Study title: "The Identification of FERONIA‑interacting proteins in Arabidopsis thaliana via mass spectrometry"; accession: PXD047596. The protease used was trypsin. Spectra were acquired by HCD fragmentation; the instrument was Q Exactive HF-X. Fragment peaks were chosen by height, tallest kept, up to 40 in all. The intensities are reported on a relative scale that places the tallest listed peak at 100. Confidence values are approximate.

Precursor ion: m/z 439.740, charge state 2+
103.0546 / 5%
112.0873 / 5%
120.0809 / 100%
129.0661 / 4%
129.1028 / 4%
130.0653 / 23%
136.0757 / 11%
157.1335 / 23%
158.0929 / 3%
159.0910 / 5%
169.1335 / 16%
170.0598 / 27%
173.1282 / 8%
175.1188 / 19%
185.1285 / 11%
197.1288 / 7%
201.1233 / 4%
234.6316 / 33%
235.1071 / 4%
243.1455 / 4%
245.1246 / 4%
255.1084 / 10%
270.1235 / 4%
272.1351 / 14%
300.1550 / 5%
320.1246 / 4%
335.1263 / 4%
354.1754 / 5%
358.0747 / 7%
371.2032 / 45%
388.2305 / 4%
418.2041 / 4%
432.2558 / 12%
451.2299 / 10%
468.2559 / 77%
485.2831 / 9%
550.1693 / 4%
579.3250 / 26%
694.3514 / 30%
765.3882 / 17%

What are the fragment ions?
175.1188: y1, 432.2558: y4, 579.3250: y5, 694.3514: y6, 765.3882: y7, 185.1285: b2, 300.1550: b3, 158.0929: y1-NH3, 245.1246: y2-NH3, 157.1335: a2, 173.1282: int LS-CO, 201.1233: int LS, 320.1246: int DFG, 112.0873: imm. R-NH3, 120.0809: imm. F

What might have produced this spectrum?
LADFGLSR
Conf.: 98%